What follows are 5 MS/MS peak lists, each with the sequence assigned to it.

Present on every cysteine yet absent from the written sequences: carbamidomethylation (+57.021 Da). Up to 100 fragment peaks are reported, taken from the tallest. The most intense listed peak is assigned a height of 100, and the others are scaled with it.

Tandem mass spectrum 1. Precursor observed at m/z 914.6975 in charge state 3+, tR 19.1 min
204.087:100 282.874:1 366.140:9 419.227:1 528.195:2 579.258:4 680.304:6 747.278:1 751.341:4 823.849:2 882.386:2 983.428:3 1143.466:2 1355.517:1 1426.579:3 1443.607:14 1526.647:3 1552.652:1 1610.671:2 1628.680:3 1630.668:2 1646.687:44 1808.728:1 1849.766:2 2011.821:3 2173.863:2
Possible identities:
1. VSN[Glycan:HexNAc4Hex3]CTMATCTNGK (prob. 90%)
PTMs: an N-glycan of composition HexNAc4Hex3 on N3
Molecular formula: C104H176N22O57S3
Precursor neutral mass: 2741.071 Da
Order taken from the database: V1-N3, T10-K13
Fragment ions: 419.227 is y4 | 579.258 is y5 | 680.304 is y6 | 751.341 is y7 | 882.386 is y8 | 983.428 is y9 | 1143.466 is y10 | 747.278 is b7-NH3 | 204.087 is oxonium HexNAc | 366.140 is oxonium HexHexNAc | 528.195 is oxonium Hex2HexNAc | 823.849 is Y1++ | 1443.607 is Y0 | 1646.687 is Y1 | 1849.766 is Y2 | 2011.821 is Y3 | 2173.863 is Y4

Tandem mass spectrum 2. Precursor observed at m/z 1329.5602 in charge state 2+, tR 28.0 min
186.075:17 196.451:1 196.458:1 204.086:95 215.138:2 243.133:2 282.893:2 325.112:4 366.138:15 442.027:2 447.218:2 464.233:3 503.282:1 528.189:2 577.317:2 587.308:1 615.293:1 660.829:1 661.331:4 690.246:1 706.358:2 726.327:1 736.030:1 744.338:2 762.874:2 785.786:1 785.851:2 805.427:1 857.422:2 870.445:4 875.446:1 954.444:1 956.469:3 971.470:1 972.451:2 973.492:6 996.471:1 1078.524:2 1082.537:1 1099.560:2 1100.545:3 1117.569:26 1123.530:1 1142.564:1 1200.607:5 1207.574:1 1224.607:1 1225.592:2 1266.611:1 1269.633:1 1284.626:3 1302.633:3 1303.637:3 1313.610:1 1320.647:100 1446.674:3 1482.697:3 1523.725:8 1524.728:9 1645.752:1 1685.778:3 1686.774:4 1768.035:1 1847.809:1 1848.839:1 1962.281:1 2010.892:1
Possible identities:
1. LEGSEVELN[Glycan:HexNAc2Hex7]K (prob. 90%)
PTMs: an N-glycan of composition HexNAc2Hex7 on N9
Molecular formula: C105H176N14O64
Protein's organism: Sparus aurata
Precursor neutral mass: 2657.106 Da
Order taken from the database: L1-E2, G3-V6
Fragment ions: 503.282 is y4 | 875.446 is y8 | 243.133 is b2 | 615.293 is b6 | 744.338 is b7 | 857.422 is b8 | 971.470 is b9 | 726.327 is b7-H2O | 954.444 is b9-NH3 | 215.138 is a2 | 186.075 is oxonium HexNAc-H2O | 204.086 is oxonium HexNAc | 366.138 is oxonium HexHexNAc | 528.189 is oxonium Hex2HexNAc | 660.829 is Y1++ | 1117.569 is Y0 | 1320.647 is Y1 | 1523.725 is Y2 | 1685.778 is Y3 | 1847.809 is Y4 | 1524.728 is Y2 isotope | 1686.774 is Y3 isotope

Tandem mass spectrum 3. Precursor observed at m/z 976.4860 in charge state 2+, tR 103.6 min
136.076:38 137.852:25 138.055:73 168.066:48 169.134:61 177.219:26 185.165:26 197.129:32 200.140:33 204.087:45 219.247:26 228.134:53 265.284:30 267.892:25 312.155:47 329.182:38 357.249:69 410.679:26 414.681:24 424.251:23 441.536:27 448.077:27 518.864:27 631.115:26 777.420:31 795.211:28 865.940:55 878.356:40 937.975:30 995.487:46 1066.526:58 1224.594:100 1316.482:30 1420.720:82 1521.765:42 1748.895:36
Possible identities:
1. QVTPVSAASMSAFDPLK with O-linked sugar of composition HexNAc1 (+203.079 Da) (unlocalised) (prob. 90%)
Precursor neutral mass: 1950.957 Da
Fragment ions: 357.249 is y3 | 777.420 is y7 | 995.487 is y9 | 1066.526 is y10 | 1224.594 is y12 | 1420.720 is y14 | 1521.765 is y15 | 228.134 is b2 | 329.182 is b3 | 312.155 is b3-NH3 | 200.140 is a2 | 138.055 is oxonium HexNAc fragment | 168.066 is oxonium HexNAc-2H2O | 204.087 is oxonium HexNAc | 1748.895 is Y0 | 169.134 is internal-PV-CO | 197.129 is internal-PV

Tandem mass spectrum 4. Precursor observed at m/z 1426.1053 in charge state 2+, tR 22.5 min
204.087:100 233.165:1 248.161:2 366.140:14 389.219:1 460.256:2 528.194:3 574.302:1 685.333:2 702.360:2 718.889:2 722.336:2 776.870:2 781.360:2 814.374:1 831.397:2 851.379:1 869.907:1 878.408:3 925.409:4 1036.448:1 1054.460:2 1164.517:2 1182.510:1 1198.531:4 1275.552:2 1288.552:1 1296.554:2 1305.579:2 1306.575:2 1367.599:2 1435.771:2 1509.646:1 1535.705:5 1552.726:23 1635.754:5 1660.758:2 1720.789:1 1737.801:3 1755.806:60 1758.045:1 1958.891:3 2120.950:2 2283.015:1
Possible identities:
1. LFQANQEGSTN[Glycan:HexNAc4Hex3]DTK (prob. 90%)
PTMs: an N-glycan of composition HexNAc4Hex3 on N11
Molecular formula: C114H183N23O61
Precursor neutral mass: 2850.196 Da
Order taken from the database: L1-Q3, G8-D12, T13-K14
Fragment ions: 248.161 is y2 | 722.336 is y7 | 851.379 is y8 | 1164.517 is y11 | 389.219 is b3 | 460.256 is b4 | 574.302 is b5 | 702.360 is b6 | 831.397 is b7 | 1305.579 is b12 | 1275.552 is y12-NH3 | 685.333 is b6-NH3 | 814.374 is b7-NH3 | 1288.552 is b12-NH3 | 233.165 is a2 | 204.087 is oxonium HexNAc | 366.140 is oxonium HexHexNAc | 528.194 is oxonium Hex2HexNAc | 776.870 is Y0++ | 878.408 is Y1++ | 1552.726 is Y0 | 1755.806 is Y1 | 1958.891 is Y2 | 2120.950 is Y3 | 2283.015 is Y4 | 1306.575 is b12 isotope

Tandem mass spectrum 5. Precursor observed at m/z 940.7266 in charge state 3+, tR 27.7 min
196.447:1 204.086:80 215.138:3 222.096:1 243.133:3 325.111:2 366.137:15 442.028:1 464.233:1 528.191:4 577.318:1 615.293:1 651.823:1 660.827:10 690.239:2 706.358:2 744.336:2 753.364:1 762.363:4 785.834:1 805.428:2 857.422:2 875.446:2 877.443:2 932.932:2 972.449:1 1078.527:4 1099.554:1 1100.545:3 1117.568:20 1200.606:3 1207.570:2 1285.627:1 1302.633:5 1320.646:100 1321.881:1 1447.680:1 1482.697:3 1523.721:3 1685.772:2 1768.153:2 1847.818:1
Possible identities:
1. LEGSEVELN[Glycan:HexNAc2Hex8]K (prob. 90%)
PTMs: an N-glycan of composition HexNAc2Hex8 on N9
Molecular formula: C111H186N14O69
Protein's organism: Sparus aurata
Precursor neutral mass: 2819.158 Da
Order taken from the database: L1-E2, G3-V6, N9-K10
Fragment ions: 875.446 is y8 | 243.133 is b2 | 615.293 is b6 | 744.336 is b7 | 857.422 is b8 | 215.138 is a2 | 204.086 is oxonium HexNAc | 366.137 is oxonium HexHexNAc | 528.191 is oxonium Hex2HexNAc | 660.827 is Y1++ | 762.363 is Y2++ | 1117.568 is Y0 | 1320.646 is Y1 | 1523.721 is Y2 | 1685.772 is Y3 | 1847.818 is Y4

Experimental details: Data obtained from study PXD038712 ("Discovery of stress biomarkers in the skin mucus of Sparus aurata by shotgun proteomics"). Sample organism: Sparus aurata. Peptides were produced with trypsin as the protease. Measured on Q Exactive.